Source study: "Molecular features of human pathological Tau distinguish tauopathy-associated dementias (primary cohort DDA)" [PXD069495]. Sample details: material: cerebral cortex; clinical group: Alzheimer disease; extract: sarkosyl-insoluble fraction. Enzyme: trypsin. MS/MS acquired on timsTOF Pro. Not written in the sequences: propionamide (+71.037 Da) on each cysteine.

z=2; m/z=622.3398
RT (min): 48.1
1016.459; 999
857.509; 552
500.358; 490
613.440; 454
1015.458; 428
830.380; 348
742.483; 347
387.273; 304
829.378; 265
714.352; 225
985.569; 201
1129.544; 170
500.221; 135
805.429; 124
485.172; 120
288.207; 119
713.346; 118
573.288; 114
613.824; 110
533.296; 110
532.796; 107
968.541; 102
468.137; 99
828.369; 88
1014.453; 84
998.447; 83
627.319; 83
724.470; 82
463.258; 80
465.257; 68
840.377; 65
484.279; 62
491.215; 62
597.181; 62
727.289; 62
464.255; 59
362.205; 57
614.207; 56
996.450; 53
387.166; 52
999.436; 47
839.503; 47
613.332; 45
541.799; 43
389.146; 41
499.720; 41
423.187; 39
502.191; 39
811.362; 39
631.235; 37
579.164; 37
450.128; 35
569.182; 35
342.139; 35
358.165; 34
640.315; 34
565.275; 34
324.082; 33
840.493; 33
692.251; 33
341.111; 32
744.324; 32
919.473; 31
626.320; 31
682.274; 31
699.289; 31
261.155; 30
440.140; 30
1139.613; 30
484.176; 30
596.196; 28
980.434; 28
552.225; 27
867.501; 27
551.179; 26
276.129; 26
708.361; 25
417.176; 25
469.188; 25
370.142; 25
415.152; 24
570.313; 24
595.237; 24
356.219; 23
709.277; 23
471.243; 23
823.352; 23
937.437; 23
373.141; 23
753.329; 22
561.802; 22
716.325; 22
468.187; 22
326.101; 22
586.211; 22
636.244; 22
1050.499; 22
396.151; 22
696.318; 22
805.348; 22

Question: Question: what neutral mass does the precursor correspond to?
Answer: That works out to 1242.665 Da: (m/z − 1.00728) × 2.

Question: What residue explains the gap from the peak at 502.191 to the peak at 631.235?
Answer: Spacing 129.044 -> glutamate (E), residue mass 129.043.

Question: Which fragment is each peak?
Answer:
288.207,y2
356.219,internal-EIL
358.165,internal-DEI
370.142,b4-NH3
387.166,b4
387.273,y3
484.176,b5-H2O
484.279,y8-H2O^2
485.172,b5-NH3
500.358,y4
502.191,b5
541.799,y9-NH3^2
570.313,y10-NH3^2
613.332,parent-H2O^2
613.440,y5
613.824,parent-NH3^2
614.207,b6-NH3
631.235,b6
716.325,a7
724.470,y6-H2O
727.289,b7-NH3
742.483,y6
744.324,b7
839.503,y7-H2O
840.377,b8-NH3
840.493,y7-NH3
857.509,y7
968.541,y8-NH3
985.569,y8
1139.613,y10-NH3

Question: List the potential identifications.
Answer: SGNQDEILVIR [99%]

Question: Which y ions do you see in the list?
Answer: y2, y3, y4, y5, y6, y7 and y8.

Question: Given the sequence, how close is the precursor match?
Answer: The expected m/z is 622.3357, making the error +6.6 ppm.